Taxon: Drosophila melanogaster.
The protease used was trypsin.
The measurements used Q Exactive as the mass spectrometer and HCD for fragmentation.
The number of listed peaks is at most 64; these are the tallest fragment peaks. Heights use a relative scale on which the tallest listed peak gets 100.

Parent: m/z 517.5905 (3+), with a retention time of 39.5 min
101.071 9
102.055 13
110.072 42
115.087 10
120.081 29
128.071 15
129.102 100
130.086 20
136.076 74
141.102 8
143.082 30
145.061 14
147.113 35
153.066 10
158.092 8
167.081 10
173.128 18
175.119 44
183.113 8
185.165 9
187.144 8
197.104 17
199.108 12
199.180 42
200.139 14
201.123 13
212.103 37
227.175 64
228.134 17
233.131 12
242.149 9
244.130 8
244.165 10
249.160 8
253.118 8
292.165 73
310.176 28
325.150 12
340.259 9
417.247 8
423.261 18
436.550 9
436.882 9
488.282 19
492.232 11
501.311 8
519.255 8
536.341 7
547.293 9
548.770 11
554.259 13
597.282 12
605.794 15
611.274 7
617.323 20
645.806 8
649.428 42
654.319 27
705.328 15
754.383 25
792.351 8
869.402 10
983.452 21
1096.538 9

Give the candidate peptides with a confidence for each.
SGVPNLNDHEAIER
Conf.: near certain, 99%

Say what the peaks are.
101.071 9 n/a
102.055 13 immonium E
110.072 42 immonium H
115.087 10 n/a
120.081 29 n/a
128.071 15 n/a
129.102 100 n/a
130.086 20 n/a
136.076 74 n/a
141.102 8 n/a
143.082 30 n/a
145.061 14 b(2)
147.113 35 n/a
153.066 10 n/a
158.092 8 y(1)-NH3
167.081 10 n/a
173.128 18 n/a
175.119 44 y(1)
183.113 8 n/a
185.165 9 n/a
187.144 8 n/a
197.104 17 n/a
199.108 12 n/a
199.180 42 n/a
200.139 14 n/a
201.123 13 n/a
212.103 37 n/a
227.175 64 n/a
228.134 17 n/a
233.131 12 n/a
242.149 9 n/a
244.130 8 b(3)
244.165 10 n/a
249.160 8 n/a
253.118 8 n/a
292.165 73 n/a
310.176 28 n/a
325.150 12 n/a
340.259 9 n/a
417.247 8 y(3)
423.261 18 n/a
436.550 9 y(11)+++
436.882 9 y(11)+++ isotope
488.282 19 y(4)
492.232 11 y(8)++
501.311 8 n/a
519.255 8 n/a
536.341 7 n/a
547.293 9 n/a
548.770 11 y(9)++
554.259 13 PNLND internal
597.282 12 y(10)-NH3++
605.794 15 y(10)++
611.274 7 n/a
617.323 20 y(5)
645.806 8 y(11)-NH3++
649.428 42 n/a
654.319 27 y(11)++
705.328 15 n/a
754.383 25 y(6)
792.351 8 n/a
869.402 10 y(7)
983.452 21 y(8)
1096.538 9 y(9)